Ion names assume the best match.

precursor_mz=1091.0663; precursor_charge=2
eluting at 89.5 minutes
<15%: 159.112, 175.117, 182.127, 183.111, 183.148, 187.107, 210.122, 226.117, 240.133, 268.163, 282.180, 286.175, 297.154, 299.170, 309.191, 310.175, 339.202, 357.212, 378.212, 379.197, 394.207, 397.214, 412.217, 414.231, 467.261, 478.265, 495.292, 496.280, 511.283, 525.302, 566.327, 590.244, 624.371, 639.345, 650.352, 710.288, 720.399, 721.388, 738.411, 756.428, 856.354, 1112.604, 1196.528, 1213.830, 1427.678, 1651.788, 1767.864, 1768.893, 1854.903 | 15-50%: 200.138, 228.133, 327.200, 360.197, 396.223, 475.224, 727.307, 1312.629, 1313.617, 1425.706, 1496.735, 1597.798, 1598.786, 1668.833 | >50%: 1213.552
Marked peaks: 159.11 int(VS-CO); 175.12 y1; 187.11 int(VS); 200.14 a2; 210.12 b2-H2O; 228.13 b2; 268.16 int(VVS-H2O); 286.18 int(VVS); 309.19 b3-H2O; 310.18 b3-NH3; 327.20 b3; 357.21 int(VSVA); 360.20 y3; 396.22 b4-H2O; 397.21 b4-NH3; 414.23 b4; 475.22 y4; 495.29 b5-H2O; 496.28 b5-NH3; 566.33 b6-H2O; 590.24 y5; 710.29 y6-NH3; 727.31 y6; 738.41 b8-H2O; 756.43 b8; 856.35 y7; 1196.53 y10-NH3; 1213.55 y10; 1312.63 y11; 1425.71 y12; 1496.74 y13; 1597.80 y14; 1651.79 y15-NH3; 1668.83 y15; 1767.86 y16; 1854.90 y17
Proposed sequence: QVVSVATALVPFLEHDDANR [almost certain]
Modified residues: none
Calculated mass: 2180.1226 Da
Error: -2.1 ppm
Explained intensity: 73%
Cleavages seen: 15 of 19
Source protein: DNA-directed RNA polymerase subunit beta (rpoB, A0A0K2GAJ6)
Residues: 666-685
Residues whose order the peaks leave open: Q1-V2, P11-L13, A18-N19

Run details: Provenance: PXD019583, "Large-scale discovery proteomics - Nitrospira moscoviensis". Species sampled: Nitrospira moscoviensis. Sample conditions: run type: fraction series; strain: M-1; genome: NZ_CP011801.1; material: cells; medium: NOB mineral salts medium with nitrite; setting: membrane bioreactor, steady state; extract: soluble protein fraction, high pH reversed-phase fractionated; fraction: high pH fraction 6. Protease used: trypsin. Instrument used: Q Exactive.